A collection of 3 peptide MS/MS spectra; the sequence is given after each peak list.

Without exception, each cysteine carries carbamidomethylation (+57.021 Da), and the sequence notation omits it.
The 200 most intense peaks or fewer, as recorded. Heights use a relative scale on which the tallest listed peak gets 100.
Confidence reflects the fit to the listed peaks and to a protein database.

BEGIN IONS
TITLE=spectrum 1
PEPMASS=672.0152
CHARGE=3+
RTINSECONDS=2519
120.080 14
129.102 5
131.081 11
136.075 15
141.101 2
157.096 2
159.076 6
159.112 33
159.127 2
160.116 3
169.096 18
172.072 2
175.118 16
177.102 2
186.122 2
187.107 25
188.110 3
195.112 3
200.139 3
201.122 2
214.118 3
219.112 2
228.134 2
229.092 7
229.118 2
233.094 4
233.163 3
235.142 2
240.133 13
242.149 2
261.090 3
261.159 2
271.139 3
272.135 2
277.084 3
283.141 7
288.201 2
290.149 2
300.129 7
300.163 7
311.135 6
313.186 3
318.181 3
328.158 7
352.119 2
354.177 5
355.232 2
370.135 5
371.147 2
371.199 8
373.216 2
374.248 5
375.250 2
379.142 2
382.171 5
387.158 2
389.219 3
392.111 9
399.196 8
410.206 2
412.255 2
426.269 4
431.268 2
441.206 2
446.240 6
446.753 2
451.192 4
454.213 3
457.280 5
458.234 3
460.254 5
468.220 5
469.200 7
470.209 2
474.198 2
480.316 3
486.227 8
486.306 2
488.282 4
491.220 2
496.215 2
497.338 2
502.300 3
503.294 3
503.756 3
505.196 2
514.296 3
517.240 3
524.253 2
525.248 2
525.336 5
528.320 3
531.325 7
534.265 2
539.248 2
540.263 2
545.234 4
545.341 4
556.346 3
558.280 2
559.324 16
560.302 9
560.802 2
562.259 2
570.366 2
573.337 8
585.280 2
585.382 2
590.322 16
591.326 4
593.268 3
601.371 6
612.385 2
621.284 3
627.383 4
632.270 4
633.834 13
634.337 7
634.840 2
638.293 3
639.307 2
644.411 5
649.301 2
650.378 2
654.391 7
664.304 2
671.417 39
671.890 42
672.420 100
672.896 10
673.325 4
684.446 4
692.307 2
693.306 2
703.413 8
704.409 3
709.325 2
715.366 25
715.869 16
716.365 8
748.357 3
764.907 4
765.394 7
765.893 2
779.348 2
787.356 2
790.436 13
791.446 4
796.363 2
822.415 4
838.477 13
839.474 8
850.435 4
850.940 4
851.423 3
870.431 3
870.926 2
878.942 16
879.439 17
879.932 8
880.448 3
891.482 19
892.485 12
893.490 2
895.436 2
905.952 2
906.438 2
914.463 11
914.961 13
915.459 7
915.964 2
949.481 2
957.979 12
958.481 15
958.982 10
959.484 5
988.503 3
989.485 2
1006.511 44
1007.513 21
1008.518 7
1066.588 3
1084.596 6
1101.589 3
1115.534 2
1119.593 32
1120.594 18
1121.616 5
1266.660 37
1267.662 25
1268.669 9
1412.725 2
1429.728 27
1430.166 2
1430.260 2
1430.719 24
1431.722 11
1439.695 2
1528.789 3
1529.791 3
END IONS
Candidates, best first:
#1 VSAGGNVYFIDTSLSEAKR (near certain)
Modifications: none
Formula: C88H140N24O30
Cleavages seen: 16 of 18
Source protein: Eukaryotic translation initiation factor 3 subunit B (eif-3.B, Q9XWI6)
Taxon: Caenorhabditis elegans
Fragment ions: 1006.511 = y9, 1266.660 = y11, 159.112 = a2, 1119.593 = y10, 1429.728 = y12, 715.366 = y12^2, 187.107 = b2, 1267.662 = y11 M+1, 1430.719 = y12 M+1, 1007.513 = p^2, 891.482 = y8, 169.096 = b2-18, 1120.594 = y10 M+1, 879.439 = y16^2 M+1, 590.322 = y5, 175.118 = y1, 878.942 = y16^2, 715.869 = y12^2 M+1, 136.075 = imm(Y), 958.481 = y18^2 M+1, 120.080 = imm(F), 790.436 = y7, 633.834 = y11^2, 240.133 = b3-18, 914.961 = y17^2 M+1, 957.979 = y18^2, 892.485 = y8 M+1, 914.463 = y17^2, 1431.722 = y12 M+2, 131.081 = int SA-28, 958.982 = y18^2 M+2, 560.302 = y10^2, 1268.669 = y11 M+2, 703.413 = y6, 716.365 = y12^2 M+2, 486.227 = b6, 300.129 = int AGGN, 634.337 = y11^2 M+1, 469.200 = b6-17, 229.092 = int GGN, 328.158 = int GGNV, 283.141 = int YF-28, 915.459 = y17^2 M+2, 159.076 = int SA, 311.135 = int YF, 446.240 = y8^2, 959.484 = y18^2 M+3, 354.177 = b5-18, 374.248 = y3, 468.220 = b6-18, 850.435 = y15^2, 591.326 = y5 M+1, 764.907 = y13^2, 850.940 = y15^2 M+1, 791.446 = y7 M+1, 748.357 = b8, 1528.789 = y13, 200.139 = int AK, 271.139 = int GNV, 233.163 = int FI-28, 988.503 = y9-18, 188.110 = b2 M+1, 458.234 = a6, 1529.791 = y13 M+1, 1101.589 = y10-18, 503.756 = y9^2, 503.294 = y4, 214.118 = int NV, 160.116 = a2 M+1, 870.431 = y16-17^2, 915.964 = y17^2 M+3, 172.072 = int GN, 186.122 = int NV-28, 634.840 = y11^2 M+2, 229.118 = int ID, 989.485 = y9-17, 201.122 = int SL, 261.159 = int FI, 893.490 = y8 M+2, 895.436 = b9, 870.926 = y16-17^2 M+1, 905.952 = y17-17^2, 539.248 = int YFID, 410.206 = int VYF, 375.250 = y3 M+1, 560.802 = y10^2 M+1

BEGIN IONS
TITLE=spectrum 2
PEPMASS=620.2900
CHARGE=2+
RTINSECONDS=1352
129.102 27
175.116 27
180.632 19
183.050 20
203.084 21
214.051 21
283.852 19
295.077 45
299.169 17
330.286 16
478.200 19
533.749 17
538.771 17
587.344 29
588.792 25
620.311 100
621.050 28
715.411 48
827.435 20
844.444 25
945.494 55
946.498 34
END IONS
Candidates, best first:
#1 M[+15.9949]M[+15.9949]TEGAAEVLR (near certain)
Modifications: oxidation on M1 and oxidation on M2
Formula: C49H86N14O19S2
Cleavages seen: 5 of 10
Source protein: ATP-dependent RNA helicase (mel-46, G5ED26)
Taxon: Caenorhabditis elegans
Fragment ions: 945.494 = y9, 715.411 = y7, 295.077 = b2, 946.498 = y9 M+1, 587.344 = y5, 175.116 = y1, 844.444 = y8, 827.435 = y8-17

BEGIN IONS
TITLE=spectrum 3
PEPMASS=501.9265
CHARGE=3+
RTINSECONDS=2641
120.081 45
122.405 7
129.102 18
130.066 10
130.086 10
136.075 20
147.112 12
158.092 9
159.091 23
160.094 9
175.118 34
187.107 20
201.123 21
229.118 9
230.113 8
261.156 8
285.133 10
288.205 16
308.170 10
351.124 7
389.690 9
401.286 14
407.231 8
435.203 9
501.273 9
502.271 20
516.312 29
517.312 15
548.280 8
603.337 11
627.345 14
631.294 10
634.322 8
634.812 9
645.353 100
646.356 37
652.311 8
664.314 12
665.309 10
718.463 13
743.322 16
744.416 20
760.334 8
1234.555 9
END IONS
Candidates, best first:
#1 QTLSSNEVEDILR (near certain)
Modifications: none
Formula: C62H106N18O25
Cleavages seen: 7 of 12
Source protein: WD_REPEATS_REGION domain-containing protein (dyci-1, O45087)
Taxon: Caenorhabditis elegans
Fragment ions: 645.353 = y5, 646.356 = y5 M+1, 175.118 = y1, 516.312 = y4, 201.123 = int LS, 744.416 = y6, 743.322 = b7-17, 288.205 = y2, 517.312 = y4 M+1, 401.286 = y3, 627.345 = y5-18, 229.118 = int EV, 158.092 = y1-17, 230.113 = b2

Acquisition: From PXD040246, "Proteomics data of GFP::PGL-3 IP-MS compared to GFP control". The sample originates from Caenorhabditis elegans. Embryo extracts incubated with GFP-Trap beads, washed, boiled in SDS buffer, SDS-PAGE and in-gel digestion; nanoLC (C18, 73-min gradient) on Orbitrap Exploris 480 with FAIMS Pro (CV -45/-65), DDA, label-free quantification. Conditions of this sample: material: embryos; treatment: heat stress (26 °C); extract: GFP-Trap immunoprecipitation. Proteolytic enzyme: trypsin. The fragmentation method was HCD, and the measurements were made on Orbitrap Exploris 480.